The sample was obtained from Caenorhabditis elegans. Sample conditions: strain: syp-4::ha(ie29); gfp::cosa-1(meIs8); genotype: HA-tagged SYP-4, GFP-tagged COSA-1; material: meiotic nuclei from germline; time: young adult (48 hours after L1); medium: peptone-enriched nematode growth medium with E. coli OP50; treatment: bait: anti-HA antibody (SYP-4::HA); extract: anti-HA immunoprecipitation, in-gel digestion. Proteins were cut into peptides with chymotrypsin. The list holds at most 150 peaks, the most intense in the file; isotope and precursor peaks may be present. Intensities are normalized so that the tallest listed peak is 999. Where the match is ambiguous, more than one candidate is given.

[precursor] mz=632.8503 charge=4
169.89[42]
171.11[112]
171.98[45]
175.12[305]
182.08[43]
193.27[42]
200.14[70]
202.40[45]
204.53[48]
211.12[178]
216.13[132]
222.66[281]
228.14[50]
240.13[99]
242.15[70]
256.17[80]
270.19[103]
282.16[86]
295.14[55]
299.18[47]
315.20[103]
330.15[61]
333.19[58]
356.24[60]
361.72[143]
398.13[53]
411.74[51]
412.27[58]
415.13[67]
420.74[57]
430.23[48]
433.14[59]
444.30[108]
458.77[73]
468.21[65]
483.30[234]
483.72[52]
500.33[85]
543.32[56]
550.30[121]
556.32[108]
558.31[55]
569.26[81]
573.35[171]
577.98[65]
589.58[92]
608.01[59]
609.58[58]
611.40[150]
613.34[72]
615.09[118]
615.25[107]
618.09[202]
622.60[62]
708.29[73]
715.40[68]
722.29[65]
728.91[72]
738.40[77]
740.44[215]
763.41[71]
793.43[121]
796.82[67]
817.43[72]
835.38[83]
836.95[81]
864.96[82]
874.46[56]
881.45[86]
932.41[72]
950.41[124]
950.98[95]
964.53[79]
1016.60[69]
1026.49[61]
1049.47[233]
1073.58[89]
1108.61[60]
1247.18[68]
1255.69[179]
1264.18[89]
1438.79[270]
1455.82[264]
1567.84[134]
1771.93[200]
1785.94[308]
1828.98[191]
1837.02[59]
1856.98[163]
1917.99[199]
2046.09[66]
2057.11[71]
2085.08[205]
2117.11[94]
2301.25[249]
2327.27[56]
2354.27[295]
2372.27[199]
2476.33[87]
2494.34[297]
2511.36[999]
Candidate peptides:
1) ARAIAKEGFESIRQGGNAVEIRR | confident
Elemental formula: C107H182N38O33
Calculated mass: 2527.3732 Da
Mass error: -0.4 ppm
Share of listed intensity explained: 50%
Bond coverage: 16 of 22
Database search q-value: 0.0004
Organism: Caenorhabditis elegans
Neutral mass: 2527.372 Da
Cleavage: one end was not made by the enzyme
Order taken from the database: F9-E10, S11-I12, Q14-N17, I21-R22
Marked peaks: 175.12 y1; 444.30 y3; 222.66 y3²⁺; 573.35 y4; 550.30 y10²⁺; 1255.69 y11; 1455.82 y13; 577.98 y15³⁺; 1917.99 y17; 2046.09 y18; 2117.11 y19; 558.31 y20⁴⁺; 2301.25 y21; 615.09 y22⁴⁺; 228.14 b2; 299.18 b3; 412.27 b4; 483.30 b5; 611.40 b6; 740.44 b7; 1073.58 b10; 715.40 b13²⁺; 1785.94 b17; 1856.98 b18; 2085.08 b20; 2354.27 b22; 556.32 y4-NH3; 420.74 y7-NH3²⁺; 1438.79 y13-NH3; 1567.84 y14-NH3; 1771.93 y16-NH3; 950.98 y17-NH3²⁺; 211.12 b2-NH3; 282.16 b3-NH3; 361.72 b7-H2O²⁺; 1828.98 a18; 171.11 internal AV; 200.14 internal AK; 256.17 internal AIA; 270.19 internal IR